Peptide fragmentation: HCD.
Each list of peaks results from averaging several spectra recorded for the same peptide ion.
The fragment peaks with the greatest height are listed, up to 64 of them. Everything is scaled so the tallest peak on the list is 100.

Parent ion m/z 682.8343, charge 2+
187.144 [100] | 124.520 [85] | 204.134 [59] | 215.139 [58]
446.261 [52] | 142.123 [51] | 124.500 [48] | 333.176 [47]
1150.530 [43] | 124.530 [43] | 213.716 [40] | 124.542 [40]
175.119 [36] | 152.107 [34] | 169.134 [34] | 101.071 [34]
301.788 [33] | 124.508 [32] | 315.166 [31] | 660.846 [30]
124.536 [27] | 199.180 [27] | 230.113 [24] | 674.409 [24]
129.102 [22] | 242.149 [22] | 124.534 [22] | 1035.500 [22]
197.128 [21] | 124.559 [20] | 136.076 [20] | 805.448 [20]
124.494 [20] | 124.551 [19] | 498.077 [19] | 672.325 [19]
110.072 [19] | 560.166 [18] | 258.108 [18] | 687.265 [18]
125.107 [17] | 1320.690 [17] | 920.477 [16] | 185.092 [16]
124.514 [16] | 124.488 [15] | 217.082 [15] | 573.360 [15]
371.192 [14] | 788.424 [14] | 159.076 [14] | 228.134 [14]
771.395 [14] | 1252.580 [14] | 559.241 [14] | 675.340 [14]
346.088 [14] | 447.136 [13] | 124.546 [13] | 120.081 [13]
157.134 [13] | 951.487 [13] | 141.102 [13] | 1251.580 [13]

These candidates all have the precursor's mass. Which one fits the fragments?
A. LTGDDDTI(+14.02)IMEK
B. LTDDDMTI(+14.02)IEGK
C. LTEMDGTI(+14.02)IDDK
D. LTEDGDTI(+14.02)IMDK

Answer B: LTDDDMTI(+14.02)IEGK. Series b and y, matched ions: 3 for A, 11 for B, 3 for C and 3 for D.

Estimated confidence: 99%
Peak labels:
- 129.10: y1-H2O
- 187.14: a2
- 197.13: b2-H2O
- 204.13: y2
- 215.14: b2
- 315.17: y3-H2O
- 333.18: y3
- 346.09: int DDD
- 446.26: y4
- 447.14: int TDDD
- 573.36: y5
- 674.41: y6
- 788.42: y7-NH3
- 805.45: y7
- 920.48: y8
- 1035.50: y9
- 1150.53: y10
- 1251.58: y11
- 1252.58: y11 13C